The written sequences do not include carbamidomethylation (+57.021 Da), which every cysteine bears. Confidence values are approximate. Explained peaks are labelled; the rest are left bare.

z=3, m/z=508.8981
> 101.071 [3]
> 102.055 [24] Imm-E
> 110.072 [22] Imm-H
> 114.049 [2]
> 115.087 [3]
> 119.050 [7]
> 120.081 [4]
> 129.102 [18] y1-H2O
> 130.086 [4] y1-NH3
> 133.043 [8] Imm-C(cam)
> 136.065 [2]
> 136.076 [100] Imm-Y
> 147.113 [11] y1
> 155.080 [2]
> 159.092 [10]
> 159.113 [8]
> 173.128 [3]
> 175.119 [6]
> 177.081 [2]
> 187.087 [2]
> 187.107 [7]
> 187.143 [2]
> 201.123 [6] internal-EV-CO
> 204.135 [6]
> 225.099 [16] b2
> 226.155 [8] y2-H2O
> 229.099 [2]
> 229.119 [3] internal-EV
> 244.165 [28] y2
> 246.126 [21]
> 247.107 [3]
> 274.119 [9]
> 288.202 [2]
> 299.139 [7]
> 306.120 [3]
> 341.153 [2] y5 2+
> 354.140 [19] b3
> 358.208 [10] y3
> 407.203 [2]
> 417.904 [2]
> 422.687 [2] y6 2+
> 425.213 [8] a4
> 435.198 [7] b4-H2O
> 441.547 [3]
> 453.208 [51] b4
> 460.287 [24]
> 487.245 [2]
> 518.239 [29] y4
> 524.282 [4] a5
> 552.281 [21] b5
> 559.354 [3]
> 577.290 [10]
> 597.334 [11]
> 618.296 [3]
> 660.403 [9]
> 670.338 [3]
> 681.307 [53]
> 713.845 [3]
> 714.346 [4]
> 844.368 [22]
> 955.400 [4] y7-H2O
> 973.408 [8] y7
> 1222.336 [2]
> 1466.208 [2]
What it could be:
#1 HSEVVEYYCNPK (prob. 99%)
PTMs: only the fixed ones | Formula: C67H97N17O22S | Theoretical neutral mass: 1523.6715 Da | Precursor error: +0.6 ppm | Intensity explained: 60% | Backbone bonds with an ion: 10 of 11 | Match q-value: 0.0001 | From protein: Complement factor H (CFH, H9H3P6) | Residues the ladder does not order: H1-S2

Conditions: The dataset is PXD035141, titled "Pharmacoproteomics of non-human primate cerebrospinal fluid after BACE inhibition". Sample from Macaca mulatta. Protein digestion was performed with trypsin. Instrument: Q Exactive, HCD.